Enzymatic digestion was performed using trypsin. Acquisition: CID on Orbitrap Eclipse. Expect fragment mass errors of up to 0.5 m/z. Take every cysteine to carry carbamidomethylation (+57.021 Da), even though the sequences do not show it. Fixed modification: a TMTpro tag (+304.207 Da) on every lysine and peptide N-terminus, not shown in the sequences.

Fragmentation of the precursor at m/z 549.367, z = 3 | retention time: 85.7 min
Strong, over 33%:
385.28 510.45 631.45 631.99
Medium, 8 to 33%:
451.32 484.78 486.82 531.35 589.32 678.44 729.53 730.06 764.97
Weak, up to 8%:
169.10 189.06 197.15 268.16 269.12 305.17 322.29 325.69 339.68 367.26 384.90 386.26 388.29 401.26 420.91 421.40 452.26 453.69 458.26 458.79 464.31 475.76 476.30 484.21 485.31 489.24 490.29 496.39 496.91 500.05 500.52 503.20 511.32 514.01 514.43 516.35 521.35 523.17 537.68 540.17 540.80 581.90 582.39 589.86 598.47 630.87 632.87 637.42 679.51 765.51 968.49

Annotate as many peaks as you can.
{"189.06": "y2 +AV", "385.28": "y4 +PV", "581.90": "b5 2+", "631.45": "b6 2+ +V", "729.53": "b8 2+ +PV", "764.97": "b9 2+ +A", "386.26": "y4 iso1"}

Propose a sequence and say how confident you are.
{"KVVNIVPVAV": "probable"}

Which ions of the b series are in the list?
b5, b6, b8 and b9.

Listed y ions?
y2 and y4.

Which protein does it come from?
Large ribosomal subunit protein bL27 (rpmA, A0A291Q7G5), residues 76 to 85.